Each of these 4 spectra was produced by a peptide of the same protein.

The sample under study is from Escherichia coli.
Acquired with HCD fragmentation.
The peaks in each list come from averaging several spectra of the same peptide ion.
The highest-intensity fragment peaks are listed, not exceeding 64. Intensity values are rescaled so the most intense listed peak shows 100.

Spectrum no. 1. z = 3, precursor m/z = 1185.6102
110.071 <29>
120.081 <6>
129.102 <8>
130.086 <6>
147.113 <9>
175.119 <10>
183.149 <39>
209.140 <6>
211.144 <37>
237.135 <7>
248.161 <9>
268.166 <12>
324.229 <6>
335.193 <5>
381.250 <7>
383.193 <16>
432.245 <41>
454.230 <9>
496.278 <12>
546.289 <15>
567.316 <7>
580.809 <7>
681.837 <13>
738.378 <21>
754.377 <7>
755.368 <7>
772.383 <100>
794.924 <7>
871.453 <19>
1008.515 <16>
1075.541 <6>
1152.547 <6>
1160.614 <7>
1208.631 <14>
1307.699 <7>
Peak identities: 772.383 = y7, 432.245 = y4, 183.149 = a2, 211.144 = b2, 110.071 = immonium H, 738.378 = b14 2+, 871.453 = y8, 383.193 = int(PLGN(+0.98)), 1008.515 = y9, 546.289 = y5, 1208.631 = y11, 496.278 = b5, 268.166 = int(PLG), 248.161 = y2, 454.230 = int(PLGN(+0.98)A), 147.113 = y1, 129.102 = y1-H2O, 567.316 = b6, 1160.614 = b11, 381.250 = b4, 237.135 = int(HV), 754.377 = y7-H2O, 794.924 = b15 2+, 1307.699 = y12, 580.809 = b11 2+, 755.368 = y7-H2O iso1, 209.140 = int(HV-CO), 324.229 = b3, 130.086 = y1-NH3, 335.193 = y3
Peptide call: LPLGN(+0.98)ATQVQHLSDLLNMSDVVSLHVPENPSTK
P(correct): 0.99
Alternative assignments: none

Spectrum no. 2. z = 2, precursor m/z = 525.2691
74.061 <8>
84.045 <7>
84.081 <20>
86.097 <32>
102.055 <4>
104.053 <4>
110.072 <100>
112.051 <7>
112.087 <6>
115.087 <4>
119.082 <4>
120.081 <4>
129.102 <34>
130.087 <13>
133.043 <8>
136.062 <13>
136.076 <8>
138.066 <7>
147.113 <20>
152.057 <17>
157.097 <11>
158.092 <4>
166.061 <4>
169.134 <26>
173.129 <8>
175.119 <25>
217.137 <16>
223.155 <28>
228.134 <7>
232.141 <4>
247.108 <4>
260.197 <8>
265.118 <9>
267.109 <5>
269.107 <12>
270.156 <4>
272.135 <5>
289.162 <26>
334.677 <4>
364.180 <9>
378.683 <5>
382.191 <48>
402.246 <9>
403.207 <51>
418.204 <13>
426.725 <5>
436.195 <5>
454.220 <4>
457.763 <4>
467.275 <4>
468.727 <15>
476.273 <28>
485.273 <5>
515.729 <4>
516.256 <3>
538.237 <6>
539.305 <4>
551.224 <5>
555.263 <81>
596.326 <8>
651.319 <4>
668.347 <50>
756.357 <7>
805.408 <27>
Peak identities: 110.072 = immonium H, 555.263 = y4, 403.207 = y6 2+, 668.347 = y5, 382.191 = b3, 86.097 = immonium L/I, 805.408 = y6, 289.162 = y2, 175.119 = y1, 217.137 = a2, 468.727 = y7 2+, 418.204 = y3, 269.107 = int(MH), 364.180 = b3-H2O, 84.045 = immonium E-H2O, 112.087 = immonium R-NH3, 538.237 = y4-NH3, 272.135 = y2-NH3, 267.109 = int(HE), 158.092 = y1-NH3, 104.053 = immonium M, 102.055 = immonium E, 334.677 = y5 2+, 651.319 = y5-NH3
Peptide call: LMHIHENR
P(correct): 0.99
Alternative assignments: none

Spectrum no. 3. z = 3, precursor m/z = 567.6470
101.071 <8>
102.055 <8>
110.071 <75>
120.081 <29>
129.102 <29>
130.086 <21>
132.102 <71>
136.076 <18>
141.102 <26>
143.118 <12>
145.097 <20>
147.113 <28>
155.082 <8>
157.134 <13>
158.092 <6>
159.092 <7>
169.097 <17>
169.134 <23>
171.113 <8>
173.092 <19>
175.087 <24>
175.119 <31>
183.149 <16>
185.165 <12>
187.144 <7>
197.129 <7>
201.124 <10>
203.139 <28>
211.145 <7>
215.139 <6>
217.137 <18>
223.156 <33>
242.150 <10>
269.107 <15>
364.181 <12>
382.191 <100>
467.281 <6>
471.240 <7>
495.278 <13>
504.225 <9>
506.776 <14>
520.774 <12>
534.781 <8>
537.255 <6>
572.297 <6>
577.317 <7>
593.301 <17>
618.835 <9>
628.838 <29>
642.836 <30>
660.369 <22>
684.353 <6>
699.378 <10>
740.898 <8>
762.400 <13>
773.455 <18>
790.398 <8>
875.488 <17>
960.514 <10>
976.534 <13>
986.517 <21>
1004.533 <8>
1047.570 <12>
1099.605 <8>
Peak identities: 382.191 = b3, 110.071 = immonium H, 132.102 = y1, 642.836 = b11 2+, 203.139 = y2, 217.137 = a2, 593.301 = b10 2+, 495.278 = b4, 364.181 = b3-H2O, 699.378 = b12 2+, 102.055 = immonium E, 740.898 = b13-H2O 2+, 467.281 = a4, 537.255 = int(HENR)
Peptide call: LMHIHENRPGVLTAL
P(correct): 0.99
Alternative assignments: none

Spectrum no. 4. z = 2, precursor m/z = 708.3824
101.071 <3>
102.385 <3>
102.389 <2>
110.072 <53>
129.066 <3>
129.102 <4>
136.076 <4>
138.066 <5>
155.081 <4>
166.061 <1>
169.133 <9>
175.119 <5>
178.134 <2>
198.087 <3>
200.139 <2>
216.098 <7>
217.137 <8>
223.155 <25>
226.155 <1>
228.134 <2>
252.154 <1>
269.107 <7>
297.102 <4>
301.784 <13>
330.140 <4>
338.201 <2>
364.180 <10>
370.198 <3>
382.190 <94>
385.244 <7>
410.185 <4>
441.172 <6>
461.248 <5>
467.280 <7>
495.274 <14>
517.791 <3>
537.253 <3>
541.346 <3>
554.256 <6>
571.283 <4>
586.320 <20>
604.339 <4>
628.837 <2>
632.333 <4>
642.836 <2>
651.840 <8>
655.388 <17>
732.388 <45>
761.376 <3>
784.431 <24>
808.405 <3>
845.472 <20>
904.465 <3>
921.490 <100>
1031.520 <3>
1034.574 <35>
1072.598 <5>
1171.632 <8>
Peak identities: 921.490 = y8, 382.190 = b3, 110.072 = immonium H, 1034.574 = y9, 784.431 = y7, 586.320 = y10 2+, 655.388 = y6, 495.274 = b4, 364.180 = b3-H2O, 1171.632 = y10, 651.840 = y11 2+, 217.137 = a2, 269.107 = int(MH), 385.244 = y4, 467.280 = a4, 461.248 = y8 2+, 632.333 = b5, 155.081 = int(PG), 604.339 = a5, 1031.520 = b8, 904.465 = y8-NH3, 761.376 = b6, 541.346 = y5, 537.253 = int(HENR), 517.791 = y9 2+, 642.836 = b11 2+
Peptide call: LMHIHENRPGVL
P(correct): 0.99
Alternative assignments: none

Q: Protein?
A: D-3-phosphoglycerate dehydrogenase (serA, P0A9T0).

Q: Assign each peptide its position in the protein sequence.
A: LPLGNATQVQHLSDLLNMSDVVSLHVPENPSTK (186-218), LMHIHENR (340-347), LMHIHENRPGVL (340-351), LMHIHENRPGVLTAL (340-354).

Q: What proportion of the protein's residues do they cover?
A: 12% of the sequence (48 out of 410 residues).